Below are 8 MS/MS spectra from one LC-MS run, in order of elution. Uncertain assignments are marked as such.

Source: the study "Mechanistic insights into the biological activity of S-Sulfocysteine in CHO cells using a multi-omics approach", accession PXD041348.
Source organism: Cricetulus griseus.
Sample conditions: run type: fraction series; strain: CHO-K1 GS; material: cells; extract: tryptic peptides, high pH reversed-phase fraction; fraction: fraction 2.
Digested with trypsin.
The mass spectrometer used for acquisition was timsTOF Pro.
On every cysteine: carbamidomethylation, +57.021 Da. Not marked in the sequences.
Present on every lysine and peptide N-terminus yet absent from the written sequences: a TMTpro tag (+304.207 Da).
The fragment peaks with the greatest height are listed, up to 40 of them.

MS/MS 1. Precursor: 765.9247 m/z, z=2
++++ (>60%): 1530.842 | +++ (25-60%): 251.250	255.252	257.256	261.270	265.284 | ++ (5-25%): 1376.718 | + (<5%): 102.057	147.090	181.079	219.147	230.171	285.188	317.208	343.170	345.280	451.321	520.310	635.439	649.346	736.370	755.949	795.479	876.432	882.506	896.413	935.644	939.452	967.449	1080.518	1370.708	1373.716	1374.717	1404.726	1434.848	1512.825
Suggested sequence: NTESCAIK (strong)
PTMs: only the fixed ones
Formula: C52[13C]14H113N13[15N]4O21S
Measured neutral mass: 1529.835 Da
Peak annotations: y1 = 451.321, y3 = 635.439, y4 = 795.479, y5 = 882.506, b2 = 520.310, b3 = 649.346, b4 = 736.370, b5 = 896.413, b6 = 967.449, b7 = 1080.518, a6 = 939.452, parent = 1530.842

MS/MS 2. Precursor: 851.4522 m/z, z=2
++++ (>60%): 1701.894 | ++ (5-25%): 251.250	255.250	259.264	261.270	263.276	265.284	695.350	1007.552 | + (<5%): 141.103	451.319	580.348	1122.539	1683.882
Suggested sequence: TSSDPACVEK (strong)
PTMs: only the fixed ones
Formula: C59[13C]14H122N14[15N]4O25S
Measured neutral mass: 1700.890 Da
Peak annotations: y1 = 451.319, y6 = 1007.552, b4 = 695.350, b8 = 1122.539, parent = 1701.894

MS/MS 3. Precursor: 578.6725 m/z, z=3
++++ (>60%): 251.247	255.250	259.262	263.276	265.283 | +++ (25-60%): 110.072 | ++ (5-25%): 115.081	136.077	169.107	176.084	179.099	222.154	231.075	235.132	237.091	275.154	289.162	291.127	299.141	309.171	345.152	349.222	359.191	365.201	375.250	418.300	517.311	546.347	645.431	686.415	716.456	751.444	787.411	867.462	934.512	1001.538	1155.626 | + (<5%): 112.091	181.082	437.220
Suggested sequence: IQVAHEDSVK (strong)
PTMs: only the fixed ones
Formula: C64[13C]14H130N16[15N]4O23
Protein match: Cullin-7 isoform X1 (Cul7, A0A9J7J2Q4)
Protein positions: 1376-1385
Measured neutral mass: 1732.996 Da
Peak annotations: b1 = 418.300, b2 = 546.347, b3 = 645.431, b4 = 716.456, y6-NH3 = 1001.538, Imm-H = 110.072

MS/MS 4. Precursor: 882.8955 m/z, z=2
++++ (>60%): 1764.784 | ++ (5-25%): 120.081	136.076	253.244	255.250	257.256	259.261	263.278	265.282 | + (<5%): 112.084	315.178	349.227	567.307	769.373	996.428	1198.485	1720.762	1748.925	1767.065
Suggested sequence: FDSDSCTYYFR (weak)
Measured neutral mass: 1763.776 Da
Peak annotations: y7 = 996.428, y9 = 1198.485, b2 = 567.307, b4 = 769.373, parent = 1764.784, Imm-F = 120.081, Imm-Y = 136.076

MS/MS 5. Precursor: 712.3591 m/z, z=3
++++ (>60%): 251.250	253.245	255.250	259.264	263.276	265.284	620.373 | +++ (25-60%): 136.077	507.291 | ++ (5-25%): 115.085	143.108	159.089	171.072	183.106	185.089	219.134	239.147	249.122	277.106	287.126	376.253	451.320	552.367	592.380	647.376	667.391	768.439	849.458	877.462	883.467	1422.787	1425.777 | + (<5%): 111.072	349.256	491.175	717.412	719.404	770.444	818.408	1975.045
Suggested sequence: AMLPCPDYDTDTK (very strong)
PTMs: only the fixed ones
Formula: C80[13C]14H149N17[15N]4O30S2
Measured neutral mass: 2134.055 Da
Peak annotations: y1 = 451.320, y2 = 552.367, y3 = 667.391, y4 = 768.439, y5 = 883.467, b1 = 376.253, b2 = 507.291, b3 = 620.373, b5 = 877.462, a3 = 592.380, a5 = 849.458, internal PDYD = 491.175, Imm-Y = 136.077

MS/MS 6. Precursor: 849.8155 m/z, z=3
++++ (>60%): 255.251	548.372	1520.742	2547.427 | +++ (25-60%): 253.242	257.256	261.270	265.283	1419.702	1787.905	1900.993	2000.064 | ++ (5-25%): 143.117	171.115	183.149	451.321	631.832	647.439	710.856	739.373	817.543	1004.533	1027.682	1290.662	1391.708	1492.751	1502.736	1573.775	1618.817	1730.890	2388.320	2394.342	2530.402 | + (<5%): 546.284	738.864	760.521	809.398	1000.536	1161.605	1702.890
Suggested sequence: RLEGEDSAQETPIGLVPK (very strong)
PTMs: only the fixed ones
Formula: C99[13C]14H189N25[15N]4O36
Measured neutral mass: 2546.425 Da
Peak annotations: y1 = 451.321, y2 = 548.372, y3 = 647.439, y4 = 760.521, y5 = 817.543, y7 = 1027.682, b6 = 1004.533, b7++ = 546.284, b9 = 1290.662, b10 = 1419.702, b11 = 1520.742, b12++ = 809.398, b13 = 1730.890, b14 = 1787.905, b15 = 1900.993, b16 = 2000.064, b16++ = 1000.536, b11-H2O = 1502.736, a10 = 1391.708, a11 = 1492.751, a13 = 1702.890, parent = 2547.427

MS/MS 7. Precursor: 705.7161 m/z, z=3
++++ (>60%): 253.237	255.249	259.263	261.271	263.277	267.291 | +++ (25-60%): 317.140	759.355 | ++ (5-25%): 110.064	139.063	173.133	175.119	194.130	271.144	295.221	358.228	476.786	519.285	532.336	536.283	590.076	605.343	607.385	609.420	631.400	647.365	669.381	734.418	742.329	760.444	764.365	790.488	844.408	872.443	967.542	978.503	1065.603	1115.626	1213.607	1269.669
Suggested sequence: INVTGIPDELPEEQTR (strong)
PTMs: only the fixed ones
Formula: C85[13C]7H152N22[15N]2O32
Protein match: N-myc (and STAT) interactor (Nmi, G3IL73)
Protein positions: 155-170
Measured neutral mass: 2114.126 Da
Peak annotations: y1 = 175.119, y6 = 759.355, y7 = 872.443, b2 = 532.336, b3 = 631.400, y6-NH3 = 742.329

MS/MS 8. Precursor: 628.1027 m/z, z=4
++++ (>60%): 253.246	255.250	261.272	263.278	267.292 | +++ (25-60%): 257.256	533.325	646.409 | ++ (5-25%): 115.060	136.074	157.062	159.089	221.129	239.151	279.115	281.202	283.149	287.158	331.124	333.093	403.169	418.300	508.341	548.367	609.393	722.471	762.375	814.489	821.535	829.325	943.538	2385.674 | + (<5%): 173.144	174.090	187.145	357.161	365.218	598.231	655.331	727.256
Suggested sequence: IDLPAENSNSETIVITGK (very strong)
PTMs: only the fixed ones
Formula: C97[13C]14H187N23[15N]4O37
Protein match: Vigilin (Hdlbp, G3H4V0)
Protein positions: 615-632
Measured neutral mass: 2508.382 Da
Peak annotations: y2 = 508.341, y3 = 609.393, y4 = 722.471, y5 = 821.535, b1 = 418.300, b2 = 533.325, b3 = 646.409, b5 = 814.489, b6 = 943.538, internal ENS = 331.124